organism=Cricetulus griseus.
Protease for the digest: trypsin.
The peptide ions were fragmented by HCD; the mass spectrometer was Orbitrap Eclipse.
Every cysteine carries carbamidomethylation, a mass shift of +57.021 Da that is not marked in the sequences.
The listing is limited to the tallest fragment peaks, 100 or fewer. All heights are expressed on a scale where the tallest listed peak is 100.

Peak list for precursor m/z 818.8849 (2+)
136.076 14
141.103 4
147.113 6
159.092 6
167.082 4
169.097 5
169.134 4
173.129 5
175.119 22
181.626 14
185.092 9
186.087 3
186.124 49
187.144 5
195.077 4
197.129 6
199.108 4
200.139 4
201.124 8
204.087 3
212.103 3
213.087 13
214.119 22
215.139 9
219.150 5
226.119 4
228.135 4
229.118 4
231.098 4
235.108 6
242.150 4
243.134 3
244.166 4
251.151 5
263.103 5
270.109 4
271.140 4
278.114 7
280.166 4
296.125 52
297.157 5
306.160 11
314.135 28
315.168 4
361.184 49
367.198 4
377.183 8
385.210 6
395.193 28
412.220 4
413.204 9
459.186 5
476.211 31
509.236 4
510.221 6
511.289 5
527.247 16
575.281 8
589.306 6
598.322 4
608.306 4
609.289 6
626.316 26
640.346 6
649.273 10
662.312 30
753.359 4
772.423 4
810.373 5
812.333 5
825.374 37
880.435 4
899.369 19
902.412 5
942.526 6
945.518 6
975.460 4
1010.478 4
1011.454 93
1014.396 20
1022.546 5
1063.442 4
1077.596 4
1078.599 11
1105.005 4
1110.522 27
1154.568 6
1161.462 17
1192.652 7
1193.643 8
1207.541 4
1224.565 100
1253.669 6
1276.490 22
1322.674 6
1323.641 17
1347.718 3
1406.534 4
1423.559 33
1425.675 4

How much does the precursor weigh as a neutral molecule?
The m/z less the proton mass (1.00728), all multiplied by 2, is 1635.755 Da.

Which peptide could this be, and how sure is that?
{"DPTVNVWYSVN(+0.98)GER": "very strong, 99%"}

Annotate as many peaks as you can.
136.076 = imm Y | 159.092 = imm W | 173.129 = internal TV-CO | 175.119 = y1 | 185.092 = a2 | 186.124 = internal VN-CO | 195.077 = b2-H2O | 199.108 = internal PT | 201.124 = internal TV | 213.087 = b2 | 214.119 = internal VN | 296.125 = b3-H2O | 297.157 = internal TVN-H2O | 314.135 = b3 | 315.168 = internal TVN | 361.184 = y3 | 385.210 = a4 | 395.193 = b4-H2O | 412.220 = internal PTVN | 413.204 = b4 | 459.186 = y4-NH3 | 476.211 = y4 | 509.236 = b5-H2O | 510.221 = b5-NH3 | 511.289 = internal PTVNV | 527.247 = b5 | 575.281 = y5 | 598.322 = a6 | 608.306 = b6-H2O | 609.289 = b6-NH3 | 626.316 = b6 | 662.312 = y6 | 810.373 = p-NH3^2 | 825.374 = y7 | 975.460 = b8 | 1011.454 = y8 | 1110.522 = y9 | 1207.541 = y10-NH3 | 1224.565 = y10 | 1323.641 = y11

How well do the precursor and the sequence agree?
Calc. m/z 818.8837, error +1.4 ppm.

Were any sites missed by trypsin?
There are none.